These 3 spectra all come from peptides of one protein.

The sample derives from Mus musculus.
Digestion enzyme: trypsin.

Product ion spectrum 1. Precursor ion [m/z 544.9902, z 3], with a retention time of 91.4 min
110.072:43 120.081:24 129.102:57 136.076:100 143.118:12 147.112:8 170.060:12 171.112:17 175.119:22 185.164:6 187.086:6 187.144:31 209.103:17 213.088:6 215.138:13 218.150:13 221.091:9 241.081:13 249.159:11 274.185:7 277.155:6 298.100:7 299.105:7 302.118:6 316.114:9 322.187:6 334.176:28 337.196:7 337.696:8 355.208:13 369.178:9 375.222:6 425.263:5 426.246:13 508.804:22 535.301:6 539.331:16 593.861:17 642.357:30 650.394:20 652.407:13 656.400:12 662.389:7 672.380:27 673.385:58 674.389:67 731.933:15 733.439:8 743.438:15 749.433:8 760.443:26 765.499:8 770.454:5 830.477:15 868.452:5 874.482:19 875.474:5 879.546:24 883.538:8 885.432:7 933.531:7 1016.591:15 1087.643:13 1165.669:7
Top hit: LGYLVAHNLLLAHAK
Estimated probability: 99%
Fragment assignments:
110.072 43 imm(H)
120.081 24 ?
129.102 57 y(1)-H2O+
136.076 100 imm(Y)
143.118 12 a(2)+
147.112 8 y(1)+
170.060 12 ?
171.112 17 b(2)+
175.119 22 ?
185.164 6 ?
187.086 6 ?
187.144 31 ?
209.103 17 internal AH
213.088 6 ?
215.138 13 ?
218.150 13 y(2)+
221.091 9 internal GY
241.081 13 ?
249.159 11 internal YL-CO
274.185 7 ?
277.155 6 internal YL
298.100 7 ?
299.105 7 ?
302.118 6 ?
316.114 9 ?
322.187 6 internal LAH
334.176 28 b(3)+
337.196 7 y(3)-H2O+
337.696 8 ?
355.208 13 y(3)+
369.178 9 ?
375.222 6 ?
425.263 5 ?
426.246 13 y(4)+
508.804 22 y(9)++
535.301 6 ?
539.331 16 y(5)+
593.861 17 y(11)++
642.357 30 ?
650.394 20 y(12)++
652.407 13 y(6)+
656.400 12 ?
662.389 7 ?
672.380 27 ?
673.385 58 ?
674.389 67 ?
731.933 15 y(13)++
733.439 8 ?
743.438 15 ?
749.433 8 ?
760.443 26 y(14)++
765.499 8 y(7)+
770.454 5 ?
830.477 15 ?
868.452 5 b(8)+
874.482 19 ?
875.474 5 ?
879.546 24 y(8)+
883.538 8 ?
885.432 7 ?
933.531 7 ?
1016.591 15 y(9)+
1087.643 13 y(10)+
1165.669 7 ?

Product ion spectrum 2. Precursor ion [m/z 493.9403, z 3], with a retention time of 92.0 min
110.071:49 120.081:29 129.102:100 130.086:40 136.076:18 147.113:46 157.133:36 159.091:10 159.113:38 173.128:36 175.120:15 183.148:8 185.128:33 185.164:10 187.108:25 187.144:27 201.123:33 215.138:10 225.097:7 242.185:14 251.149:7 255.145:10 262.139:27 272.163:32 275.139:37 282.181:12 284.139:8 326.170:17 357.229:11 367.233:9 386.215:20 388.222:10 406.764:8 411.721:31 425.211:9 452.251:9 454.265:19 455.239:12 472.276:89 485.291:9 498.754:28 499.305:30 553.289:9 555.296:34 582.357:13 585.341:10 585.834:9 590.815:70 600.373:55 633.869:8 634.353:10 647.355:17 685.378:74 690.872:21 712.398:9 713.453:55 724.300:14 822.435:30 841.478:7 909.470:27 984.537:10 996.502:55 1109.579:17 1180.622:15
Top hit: VSIALSSHWINPR
Estimated probability: 99%
Fragment assignments:
110.071 49 imm(H)
120.081 29 ?
129.102 100 ?
130.086 40 ?
136.076 18 ?
147.113 46 ?
157.133 36 internal IA-CO
159.091 10 imm(W)
159.113 38 a(2)+
173.128 36 internal SI-CO
175.120 15 y(1)+
183.148 8 ?
185.128 33 internal IA
185.164 10 ?
187.108 25 b(2)+
187.144 27 ?
201.123 33 internal SI
215.138 10 ?
225.097 7 internal SH
242.185 14 ?
251.149 7 ?
255.145 10 y(2)-NH3+
262.139 27 ?
272.163 32 internal SIA
275.139 37 ?
282.181 12 b(3)-H2O+
284.139 8 ?
326.170 17 ?
357.229 11 ?
367.233 9 ?
386.215 20 y(3)+
388.222 10 ?
406.764 8 ?
411.721 31 y(6)++
425.211 9 internal LSSH
452.251 9 ?
454.265 19 ?
455.239 12 y(7)++
472.276 89 ?
485.291 9 ?
498.754 28 y(8)++
499.305 30 ?
553.289 9 ?
555.296 34 y(9)++
582.357 13 ?
585.341 10 ?
585.834 9 ?
590.815 70 y(10)++
600.373 55 ?
633.869 8 ?
634.353 10 ?
647.355 17 y(11)++
685.378 74 y(5)+
690.872 21 y(12)++
712.398 9 ?
713.453 55 ?
724.300 14 ?
822.435 30 y(6)+
841.478 7 ?
909.470 27 y(7)+
984.537 10 ?
996.502 55 y(8)+
1109.579 17 y(9)+
1180.622 15 y(10)+

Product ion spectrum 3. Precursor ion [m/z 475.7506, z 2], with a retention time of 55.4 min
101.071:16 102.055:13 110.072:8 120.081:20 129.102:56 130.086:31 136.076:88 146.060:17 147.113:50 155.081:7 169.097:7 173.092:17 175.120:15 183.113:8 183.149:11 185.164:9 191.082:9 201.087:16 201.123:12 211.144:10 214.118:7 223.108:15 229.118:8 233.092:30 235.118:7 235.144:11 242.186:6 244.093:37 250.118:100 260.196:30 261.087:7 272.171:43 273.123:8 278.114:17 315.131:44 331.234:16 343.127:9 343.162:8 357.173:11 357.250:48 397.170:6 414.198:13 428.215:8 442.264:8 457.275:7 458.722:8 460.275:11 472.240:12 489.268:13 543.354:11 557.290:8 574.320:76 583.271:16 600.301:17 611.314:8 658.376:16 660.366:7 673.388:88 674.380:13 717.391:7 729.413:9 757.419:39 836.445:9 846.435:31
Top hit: NYVNEALK
Estimated probability: 99%
Fragment assignments:
101.071 16 ?
102.055 13 imm(E)
110.072 8 ?
120.081 20 ?
129.102 56 y(1)-H2O+
130.086 31 y(1)-NH3+
136.076 88 imm(Y)
146.060 17 ?
147.113 50 y(1)+
155.081 7 ?
169.097 7 ?
173.092 17 internal EA-CO
175.120 15 ?
183.113 8 ?
183.149 11 ?
185.164 9 ?
191.082 9 ?
201.087 16 internal EA
201.123 12 ?
211.144 10 ?
214.118 7 internal VN
223.108 15 ?
229.118 8 ?
233.092 30 ?
235.118 7 ?
235.144 11 ?
242.186 6 y(2)-H2O+
244.093 37 internal NE
250.118 100 a(2)+
260.196 30 y(2)+
261.087 7 b(2)-NH3+
272.171 43 ?
273.123 8 ?
278.114 17 b(2)+
315.131 44 internal NEA
331.234 16 y(3)+
343.127 9 ?
343.162 8 internal VNE
357.173 11 ?
357.250 48 ?
397.170 6 ?
414.198 13 internal VNEA
428.215 8 internal NEAL
442.264 8 y(4)-H2O+
457.275 7 ?
458.722 8 ?
460.275 11 y(4)+
472.240 12 ?
489.268 13 ?
543.354 11 ?
557.290 8 y(5)-NH3+
574.320 76 y(5)+
583.271 16 ?
600.301 17 ?
611.314 8 ?
658.376 16 ?
660.366 7 ?
673.388 88 y(6)+
674.380 13 ?
717.391 7 ?
729.413 9 ?
757.419 39 ?
836.445 9 y(7)+
846.435 31 ?

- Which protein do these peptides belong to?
  Klotho (Kl, O35082).

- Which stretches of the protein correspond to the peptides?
  LGYLVAHNLLLAHAK (265-279), VSIALSSHWINPR (296-308), NYVNEALK (895-902).

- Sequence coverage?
  4% (36 of 1014 residues).